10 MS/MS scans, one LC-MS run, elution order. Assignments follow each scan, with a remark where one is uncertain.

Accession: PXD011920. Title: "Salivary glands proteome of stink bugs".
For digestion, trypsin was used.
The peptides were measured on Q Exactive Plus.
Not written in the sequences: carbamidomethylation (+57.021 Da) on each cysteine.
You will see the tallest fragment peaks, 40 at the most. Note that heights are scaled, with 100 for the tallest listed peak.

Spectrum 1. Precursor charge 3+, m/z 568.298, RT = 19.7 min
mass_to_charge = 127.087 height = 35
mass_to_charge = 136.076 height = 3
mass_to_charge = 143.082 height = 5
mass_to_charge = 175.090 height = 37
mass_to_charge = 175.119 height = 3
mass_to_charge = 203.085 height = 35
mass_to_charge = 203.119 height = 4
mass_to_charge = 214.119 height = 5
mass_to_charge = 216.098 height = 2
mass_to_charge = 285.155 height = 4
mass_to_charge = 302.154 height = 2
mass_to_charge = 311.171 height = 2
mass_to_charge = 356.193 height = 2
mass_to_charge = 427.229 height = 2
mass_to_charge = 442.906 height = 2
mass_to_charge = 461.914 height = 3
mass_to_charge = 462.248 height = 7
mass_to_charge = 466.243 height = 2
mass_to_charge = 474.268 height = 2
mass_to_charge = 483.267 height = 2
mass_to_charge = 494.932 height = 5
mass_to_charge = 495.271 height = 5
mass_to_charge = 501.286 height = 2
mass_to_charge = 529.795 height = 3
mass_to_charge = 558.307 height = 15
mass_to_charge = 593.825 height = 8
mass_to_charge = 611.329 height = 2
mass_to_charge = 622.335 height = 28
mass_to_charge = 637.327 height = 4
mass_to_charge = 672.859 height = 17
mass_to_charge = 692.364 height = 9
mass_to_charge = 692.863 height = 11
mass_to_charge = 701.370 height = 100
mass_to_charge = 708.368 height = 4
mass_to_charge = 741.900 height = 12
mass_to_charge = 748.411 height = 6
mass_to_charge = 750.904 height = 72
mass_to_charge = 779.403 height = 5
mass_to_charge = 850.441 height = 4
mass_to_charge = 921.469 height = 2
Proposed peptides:
* AMVGTGAGGPRPPAPGGPR (confidence 99%)
PTMs: none; Molecular formula: C72H119N25O21S; Theoretical neutral mass: 1701.8733 Da; Share of listed intensity explained: 77%
Matched peaks: 175.090 a2, 175.119 y1, 203.085 b2, 216.098 internal GTG, 302.154 b3, 466.243 y5-NH3, 483.267 y5, 501.286 y10²⁺, 529.795 y11²⁺, 558.307 y12²⁺, 593.825 y13²⁺, 622.335 y14²⁺, 672.859 y15²⁺, 692.364 y16-H2O²⁺, 692.863 y16-NH3²⁺, 701.370 y16²⁺, 741.900 y17-H2O²⁺, 748.411 y8, 750.904 y17²⁺

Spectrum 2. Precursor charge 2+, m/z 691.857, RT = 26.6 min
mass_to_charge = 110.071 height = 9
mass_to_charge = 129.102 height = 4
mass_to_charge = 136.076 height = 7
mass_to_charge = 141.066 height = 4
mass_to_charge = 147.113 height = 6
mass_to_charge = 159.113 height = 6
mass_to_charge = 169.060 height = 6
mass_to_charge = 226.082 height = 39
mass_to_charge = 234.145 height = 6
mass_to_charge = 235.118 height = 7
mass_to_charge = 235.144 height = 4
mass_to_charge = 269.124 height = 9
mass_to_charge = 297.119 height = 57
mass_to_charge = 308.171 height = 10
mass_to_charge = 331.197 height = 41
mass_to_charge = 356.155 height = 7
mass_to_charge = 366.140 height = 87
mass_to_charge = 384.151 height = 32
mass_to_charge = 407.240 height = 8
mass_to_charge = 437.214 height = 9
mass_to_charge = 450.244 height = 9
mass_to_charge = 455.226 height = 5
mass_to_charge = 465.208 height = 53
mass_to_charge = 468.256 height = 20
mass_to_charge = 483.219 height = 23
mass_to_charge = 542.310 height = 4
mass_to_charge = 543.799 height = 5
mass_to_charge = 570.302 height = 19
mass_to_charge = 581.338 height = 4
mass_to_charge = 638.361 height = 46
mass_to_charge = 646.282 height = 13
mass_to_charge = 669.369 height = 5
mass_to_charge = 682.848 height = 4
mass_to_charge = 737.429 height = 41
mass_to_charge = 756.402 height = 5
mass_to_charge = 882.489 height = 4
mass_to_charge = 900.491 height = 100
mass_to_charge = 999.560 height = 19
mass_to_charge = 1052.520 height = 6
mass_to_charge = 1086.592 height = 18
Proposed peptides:
* AN(-17.03)GASVYVGIHPSK (confidence 70%)
Matched peaks: 110.071 imm(H), 129.102 y1-H2O, 136.076 imm(Y), 141.066 a2, 147.113 y1, 169.060 b2, 226.082 b3, 234.145 y2, 235.118 internal HP, 269.124 a4, 297.119 b4, 308.171 internal GIH, 331.197 y3, 356.155 a5, 366.140 b5-H2O, 384.151 b5, 407.240 internal VGIH, 450.244 y4-H2O, 455.226 a6, 465.208 b6-H2O, 468.256 y4, 483.219 b6, 543.799 y10²⁺, 581.338 y5, 638.361 y6, 646.282 b7, 682.848 precursor-H2O²⁺, 737.429 y7, 882.489 y8-H2O, 900.491 y8, 999.560 y9, 1052.520 b11, 1086.592 y10

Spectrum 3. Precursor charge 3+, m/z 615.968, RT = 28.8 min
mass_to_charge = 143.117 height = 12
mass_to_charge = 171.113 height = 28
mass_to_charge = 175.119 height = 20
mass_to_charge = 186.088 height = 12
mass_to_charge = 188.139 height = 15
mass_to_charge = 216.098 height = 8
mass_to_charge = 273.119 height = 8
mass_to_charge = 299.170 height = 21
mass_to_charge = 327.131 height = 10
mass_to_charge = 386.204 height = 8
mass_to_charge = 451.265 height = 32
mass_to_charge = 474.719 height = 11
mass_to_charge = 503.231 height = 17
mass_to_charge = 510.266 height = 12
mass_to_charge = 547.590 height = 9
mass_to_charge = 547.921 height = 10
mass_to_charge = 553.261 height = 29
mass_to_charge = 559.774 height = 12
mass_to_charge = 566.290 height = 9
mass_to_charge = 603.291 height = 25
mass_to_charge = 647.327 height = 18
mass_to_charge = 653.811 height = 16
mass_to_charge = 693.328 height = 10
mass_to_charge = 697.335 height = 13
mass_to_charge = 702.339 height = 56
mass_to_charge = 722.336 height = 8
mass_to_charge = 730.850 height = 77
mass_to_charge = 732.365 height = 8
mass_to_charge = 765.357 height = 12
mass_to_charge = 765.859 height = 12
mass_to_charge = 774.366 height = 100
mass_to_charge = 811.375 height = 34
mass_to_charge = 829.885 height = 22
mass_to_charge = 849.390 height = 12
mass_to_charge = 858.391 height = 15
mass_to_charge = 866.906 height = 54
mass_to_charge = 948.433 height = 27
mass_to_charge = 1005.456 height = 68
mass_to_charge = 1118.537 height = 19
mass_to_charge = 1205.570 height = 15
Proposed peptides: no reliable match

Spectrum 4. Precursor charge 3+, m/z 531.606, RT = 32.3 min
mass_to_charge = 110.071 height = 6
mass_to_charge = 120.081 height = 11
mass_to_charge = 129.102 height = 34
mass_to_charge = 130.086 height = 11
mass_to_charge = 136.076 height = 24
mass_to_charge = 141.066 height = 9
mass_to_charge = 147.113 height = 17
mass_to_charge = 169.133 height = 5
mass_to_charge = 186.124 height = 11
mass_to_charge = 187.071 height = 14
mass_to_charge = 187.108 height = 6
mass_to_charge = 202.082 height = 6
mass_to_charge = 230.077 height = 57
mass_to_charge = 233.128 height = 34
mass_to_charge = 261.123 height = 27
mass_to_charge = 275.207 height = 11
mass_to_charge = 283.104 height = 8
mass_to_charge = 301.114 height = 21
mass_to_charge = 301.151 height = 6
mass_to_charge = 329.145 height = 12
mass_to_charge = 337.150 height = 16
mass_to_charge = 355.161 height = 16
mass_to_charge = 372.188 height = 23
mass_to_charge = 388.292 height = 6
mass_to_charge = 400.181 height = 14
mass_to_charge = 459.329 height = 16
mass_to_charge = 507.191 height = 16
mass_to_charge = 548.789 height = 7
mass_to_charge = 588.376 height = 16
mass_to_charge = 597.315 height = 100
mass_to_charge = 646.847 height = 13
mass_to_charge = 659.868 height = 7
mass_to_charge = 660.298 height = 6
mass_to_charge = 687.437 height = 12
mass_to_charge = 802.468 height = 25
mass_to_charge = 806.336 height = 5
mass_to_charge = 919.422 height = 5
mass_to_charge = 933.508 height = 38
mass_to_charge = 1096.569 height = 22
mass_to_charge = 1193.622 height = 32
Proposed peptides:
* AN(+0.98)NVPYMDVEALKK (confidence 95%)
PTMs: deamidation on N2; Molecular formula: C70H113N17O23S; Theoretical neutral mass: 1591.7916 Da; Share of listed intensity explained: 86%
Matched peaks: 129.102 y1-H2O, 130.086 y1-NH3, 136.076 imm(Y), 147.113 y1, 187.071 b2, 202.082 internal N(+0.98)N-CO, 230.077 internal N(+0.98)N, 233.128 internal PY-CO, 261.123 internal PY, 275.207 y2, 283.104 b3-H2O, 301.114 b3, 329.145 internal N(+0.98)NV, 372.188 a4, 388.292 y3, 400.181 b4, 459.329 y4, 507.191 internal PYMD, 548.789 y9²⁺, 588.376 y5, 597.315 y10²⁺, 646.847 y11²⁺, 660.298 b6, 687.437 y6, 802.468 y7, 933.508 y8, 1096.569 y9, 1193.622 y10

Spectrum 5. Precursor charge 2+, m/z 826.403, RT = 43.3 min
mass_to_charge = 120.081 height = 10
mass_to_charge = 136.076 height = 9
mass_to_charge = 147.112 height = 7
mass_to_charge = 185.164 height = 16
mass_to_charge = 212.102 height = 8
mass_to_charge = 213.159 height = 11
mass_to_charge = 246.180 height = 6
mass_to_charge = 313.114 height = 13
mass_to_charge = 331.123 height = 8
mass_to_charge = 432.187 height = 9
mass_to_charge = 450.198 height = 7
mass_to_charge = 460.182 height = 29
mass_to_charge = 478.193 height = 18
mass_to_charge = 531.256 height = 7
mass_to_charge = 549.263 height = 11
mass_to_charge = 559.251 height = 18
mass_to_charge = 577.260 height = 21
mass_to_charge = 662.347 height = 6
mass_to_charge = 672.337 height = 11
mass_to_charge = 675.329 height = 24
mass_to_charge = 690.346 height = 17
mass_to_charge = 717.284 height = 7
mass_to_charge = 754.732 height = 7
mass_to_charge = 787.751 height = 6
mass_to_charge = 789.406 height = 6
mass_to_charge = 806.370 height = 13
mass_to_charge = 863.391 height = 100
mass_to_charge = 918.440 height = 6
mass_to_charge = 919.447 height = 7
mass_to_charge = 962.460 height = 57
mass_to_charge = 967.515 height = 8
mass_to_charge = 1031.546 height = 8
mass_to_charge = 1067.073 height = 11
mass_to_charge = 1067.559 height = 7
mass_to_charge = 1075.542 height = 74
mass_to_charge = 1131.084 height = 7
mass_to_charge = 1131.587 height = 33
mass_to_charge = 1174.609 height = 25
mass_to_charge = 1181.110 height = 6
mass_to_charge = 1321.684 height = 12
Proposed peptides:
* N(+0.98)GGTFVLVGMGQDEVK (confidence 98%)
PTMs: deamidation on N1; Molecular formula: C71H114N18O25S; Theoretical neutral mass: 1650.7923 Da; Share of listed intensity explained: 78%
Matched peaks: 120.081 imm(F), 147.112 y1, 185.164 internal VL-CO, 213.159 internal VL, 246.180 y2, 313.114 b4-H2O, 331.123 b4, 450.198 a5, 460.182 b5-H2O, 478.193 b5, 549.263 a6, 559.251 b6-H2O, 577.260 b6, 662.347 a7, 672.337 b7-H2O, 675.329 y6, 690.346 b7, 789.406 b8, 806.370 y7, 863.391 y8, 962.460 y9, 1075.542 y10, 1174.609 y11, 1321.684 y12

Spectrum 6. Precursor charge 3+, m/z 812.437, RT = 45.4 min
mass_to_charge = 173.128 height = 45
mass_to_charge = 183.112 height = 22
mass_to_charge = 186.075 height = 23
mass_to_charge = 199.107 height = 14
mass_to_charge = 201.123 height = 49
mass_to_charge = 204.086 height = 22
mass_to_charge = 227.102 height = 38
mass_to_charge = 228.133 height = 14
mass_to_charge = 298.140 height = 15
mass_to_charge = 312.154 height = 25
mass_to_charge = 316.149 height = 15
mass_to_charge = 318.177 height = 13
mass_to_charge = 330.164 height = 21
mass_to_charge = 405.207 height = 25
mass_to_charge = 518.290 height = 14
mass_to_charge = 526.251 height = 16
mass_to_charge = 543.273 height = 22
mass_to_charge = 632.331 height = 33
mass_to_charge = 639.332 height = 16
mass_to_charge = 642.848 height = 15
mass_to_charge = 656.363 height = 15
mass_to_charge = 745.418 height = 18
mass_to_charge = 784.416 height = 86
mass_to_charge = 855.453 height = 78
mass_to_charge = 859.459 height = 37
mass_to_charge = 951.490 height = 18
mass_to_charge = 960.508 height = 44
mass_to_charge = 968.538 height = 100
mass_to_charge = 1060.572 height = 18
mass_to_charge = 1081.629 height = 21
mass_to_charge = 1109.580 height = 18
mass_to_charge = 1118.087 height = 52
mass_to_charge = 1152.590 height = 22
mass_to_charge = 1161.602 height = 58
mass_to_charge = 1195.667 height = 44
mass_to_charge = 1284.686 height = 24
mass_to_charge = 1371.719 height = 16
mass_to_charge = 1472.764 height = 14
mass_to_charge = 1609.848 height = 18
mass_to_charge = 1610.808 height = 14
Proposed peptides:
* ISN(+0.98)GLNLLHTSPNLTNLNLSGNK (confidence 99%)
PTMs: deamidation on N3; Molecular formula: C104H175N31O36; Theoretical neutral mass: 2434.2816 Da; Share of listed intensity explained: 50%
Matched peaks: 173.128 a2, 183.112 b2-H2O, 201.123 b2, 228.133 internal LN, 298.140 b3-H2O, 316.149 b3, 318.177 y3, 405.207 y4, 518.290 y5, 632.331 y6, 642.848 y12²⁺, 745.418 y7, 859.459 y8, 960.508 y9, 1060.572 y20²⁺, 1109.580 y21-NH3²⁺, 1118.087 y21²⁺, 1152.590 y22-H2O²⁺, 1161.602 y22²⁺, 1284.686 y12, 1371.719 y13, 1472.764 y14

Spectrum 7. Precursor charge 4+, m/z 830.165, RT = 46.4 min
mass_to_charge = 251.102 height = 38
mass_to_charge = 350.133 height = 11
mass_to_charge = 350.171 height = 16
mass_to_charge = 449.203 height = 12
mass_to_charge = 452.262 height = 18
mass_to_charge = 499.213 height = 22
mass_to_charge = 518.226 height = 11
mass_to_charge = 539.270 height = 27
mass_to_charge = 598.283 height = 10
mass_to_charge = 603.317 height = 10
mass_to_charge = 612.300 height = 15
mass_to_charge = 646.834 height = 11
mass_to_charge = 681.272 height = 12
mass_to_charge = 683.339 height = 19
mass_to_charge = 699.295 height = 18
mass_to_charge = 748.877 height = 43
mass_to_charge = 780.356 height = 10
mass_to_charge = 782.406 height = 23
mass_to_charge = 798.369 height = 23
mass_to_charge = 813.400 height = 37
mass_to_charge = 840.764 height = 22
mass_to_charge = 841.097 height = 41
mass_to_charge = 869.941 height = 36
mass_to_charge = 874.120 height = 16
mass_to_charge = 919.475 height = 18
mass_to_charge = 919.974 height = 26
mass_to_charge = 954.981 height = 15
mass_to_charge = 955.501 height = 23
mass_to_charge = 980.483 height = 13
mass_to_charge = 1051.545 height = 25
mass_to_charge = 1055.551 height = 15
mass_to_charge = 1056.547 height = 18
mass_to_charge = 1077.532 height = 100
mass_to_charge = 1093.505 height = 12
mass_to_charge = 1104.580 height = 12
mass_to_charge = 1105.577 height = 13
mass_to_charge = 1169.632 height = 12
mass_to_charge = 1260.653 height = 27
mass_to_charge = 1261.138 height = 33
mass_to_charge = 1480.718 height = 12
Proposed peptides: unknown

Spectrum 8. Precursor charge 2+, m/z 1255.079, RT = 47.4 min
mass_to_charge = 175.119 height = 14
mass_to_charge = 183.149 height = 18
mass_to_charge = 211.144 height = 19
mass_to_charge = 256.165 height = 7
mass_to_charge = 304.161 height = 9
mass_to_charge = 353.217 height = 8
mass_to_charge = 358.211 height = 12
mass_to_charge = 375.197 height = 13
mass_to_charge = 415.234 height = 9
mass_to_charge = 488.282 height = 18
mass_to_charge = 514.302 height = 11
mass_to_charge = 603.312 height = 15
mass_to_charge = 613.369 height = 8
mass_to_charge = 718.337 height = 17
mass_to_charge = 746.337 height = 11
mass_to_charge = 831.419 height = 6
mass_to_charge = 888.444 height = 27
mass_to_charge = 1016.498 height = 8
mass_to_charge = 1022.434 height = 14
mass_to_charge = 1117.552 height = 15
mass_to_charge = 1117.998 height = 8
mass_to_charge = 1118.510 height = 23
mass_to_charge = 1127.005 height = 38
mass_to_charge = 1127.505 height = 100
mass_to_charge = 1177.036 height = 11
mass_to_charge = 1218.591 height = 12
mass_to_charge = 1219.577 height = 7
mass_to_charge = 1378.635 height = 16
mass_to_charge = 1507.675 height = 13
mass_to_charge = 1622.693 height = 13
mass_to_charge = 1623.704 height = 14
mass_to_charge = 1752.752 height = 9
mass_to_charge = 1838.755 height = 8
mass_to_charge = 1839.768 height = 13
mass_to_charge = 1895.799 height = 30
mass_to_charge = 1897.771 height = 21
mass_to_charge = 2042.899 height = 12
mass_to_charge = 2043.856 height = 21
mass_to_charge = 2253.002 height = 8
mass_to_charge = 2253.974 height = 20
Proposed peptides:
* GVVPLFGSEDECTTQGLDDLAER isolated at M+1 (confidence 99%)
PTMs: only the fixed ones; Molecular formula: C105H166N28O41S; Theoretical neutral mass: 2507.1486 Da; Share of listed intensity explained: 81%
Matched peaks: 175.119 y1, 183.149 internal PL-CO, 211.144 internal PL, 256.165 b3, 304.161 y2, 353.217 b4, 358.211 internal PLF, 375.197 y3, 415.234 internal PLFG, 488.282 y4, 603.312 y5, 613.369 b6, 718.337 y6, 831.419 y7, 888.444 y8, 1016.498 y9, 1117.552 y10, 1117.998 y20-H2O²⁺, 1118.510 y20-NH3²⁺, 1127.005 y20²⁺, 1127.505 y20²⁺ isotope, 1218.591 y11, 1378.635 y12, 1507.675 y13, 1622.693 y14, 1623.704 y14 isotope, 1838.755 y16, 1839.768 y16 isotope, 1895.799 y17, 2042.899 y18, 2253.002 y20

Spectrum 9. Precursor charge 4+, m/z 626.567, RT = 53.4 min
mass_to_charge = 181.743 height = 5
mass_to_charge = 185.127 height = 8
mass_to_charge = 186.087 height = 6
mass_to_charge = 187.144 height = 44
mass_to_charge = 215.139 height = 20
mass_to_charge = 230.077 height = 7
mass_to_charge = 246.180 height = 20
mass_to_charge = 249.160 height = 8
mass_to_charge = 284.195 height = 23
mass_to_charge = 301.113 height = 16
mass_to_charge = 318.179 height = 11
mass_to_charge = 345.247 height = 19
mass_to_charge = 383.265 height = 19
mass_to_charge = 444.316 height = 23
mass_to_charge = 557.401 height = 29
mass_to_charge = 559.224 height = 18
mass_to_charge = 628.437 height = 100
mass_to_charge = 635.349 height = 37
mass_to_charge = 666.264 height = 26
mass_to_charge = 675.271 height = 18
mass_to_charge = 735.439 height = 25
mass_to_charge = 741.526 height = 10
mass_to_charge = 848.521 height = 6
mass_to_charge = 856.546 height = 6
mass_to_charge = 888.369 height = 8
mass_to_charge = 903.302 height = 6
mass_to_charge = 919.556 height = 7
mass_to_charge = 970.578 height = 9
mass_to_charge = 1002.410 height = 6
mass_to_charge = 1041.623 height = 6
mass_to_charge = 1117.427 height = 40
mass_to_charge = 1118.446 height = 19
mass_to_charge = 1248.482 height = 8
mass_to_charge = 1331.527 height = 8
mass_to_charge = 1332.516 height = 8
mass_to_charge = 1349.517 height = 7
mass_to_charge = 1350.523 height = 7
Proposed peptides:
* TIEHEN(+0.98)YNDMTLANDIALVVVK (confidence 80%)
* TIEHENYN(+0.98)DMTLANDIALVVVK (confidence 10%)
Matched peaks, assuming the first: 185.127 internal LA, 186.087 internal AN, 187.144 a2, 215.139 b2, 230.077 internal ND, 246.180 y2, 284.195 internal ALV, 301.113 internal AND, 345.247 y3, 383.265 internal ALVV, 444.316 y4, 557.401 y5, 559.224 b9²⁺, 628.437 y6, 666.264 b11-H2O²⁺, 675.271 b11²⁺, 741.526 y7, 856.546 y8, 888.369 b7, 970.578 y9, 1002.410 b8, 1041.623 y10, 1117.427 b9, 1248.482 b10, 1331.527 b11-H2O, 1332.516 b11-NH3, 1349.517 b11, 1350.523 b11 isotope

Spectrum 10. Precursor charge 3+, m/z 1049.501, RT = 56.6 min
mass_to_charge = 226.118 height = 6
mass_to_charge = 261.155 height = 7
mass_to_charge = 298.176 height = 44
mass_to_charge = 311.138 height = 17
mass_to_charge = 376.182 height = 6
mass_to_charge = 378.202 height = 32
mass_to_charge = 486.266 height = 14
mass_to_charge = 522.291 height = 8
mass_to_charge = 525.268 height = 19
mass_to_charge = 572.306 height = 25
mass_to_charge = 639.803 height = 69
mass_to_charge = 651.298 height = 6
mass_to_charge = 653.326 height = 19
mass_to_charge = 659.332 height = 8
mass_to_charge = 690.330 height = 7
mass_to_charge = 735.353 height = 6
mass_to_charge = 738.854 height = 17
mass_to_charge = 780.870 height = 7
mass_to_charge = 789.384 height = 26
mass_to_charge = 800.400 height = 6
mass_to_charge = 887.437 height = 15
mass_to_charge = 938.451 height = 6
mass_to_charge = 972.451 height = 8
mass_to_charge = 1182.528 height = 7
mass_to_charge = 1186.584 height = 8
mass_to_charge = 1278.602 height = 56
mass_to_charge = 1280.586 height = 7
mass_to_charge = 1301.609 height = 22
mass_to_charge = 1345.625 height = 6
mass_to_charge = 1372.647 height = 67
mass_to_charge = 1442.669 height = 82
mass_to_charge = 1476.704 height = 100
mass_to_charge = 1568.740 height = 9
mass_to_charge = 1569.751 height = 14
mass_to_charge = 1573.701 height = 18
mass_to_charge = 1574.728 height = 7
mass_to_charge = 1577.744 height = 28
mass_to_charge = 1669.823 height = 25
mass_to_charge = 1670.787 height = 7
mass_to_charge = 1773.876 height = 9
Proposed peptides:
* KFDYVFGDLTDAPVTPTPQDETWDFIK isolated at M+1 (confidence 90%)
PTMs: none; Molecular formula: C147H209N31O46; Theoretical neutral mass: 3144.4968 Da; Share of listed intensity explained: 69%
Matched peaks: 226.118 internal PQ, 298.176 internal PVT, 522.291 y4, 639.803 y10²⁺, 651.298 b11²⁺, 653.326 b5, 690.330 y11²⁺, 735.353 b13²⁺, 738.854 y12²⁺, 780.870 y13-NH3²⁺, 789.384 y13²⁺, 800.400 b6, 887.437 y15²⁺, 938.451 y7, 972.451 b8, 1186.584 b10, 1278.602 y10, 1301.609 b11, 1372.647 b12, 1476.704 y12, 1568.740 b14, 1569.751 b14 isotope, 1577.744 y13, 1669.823 b15, 1773.876 y15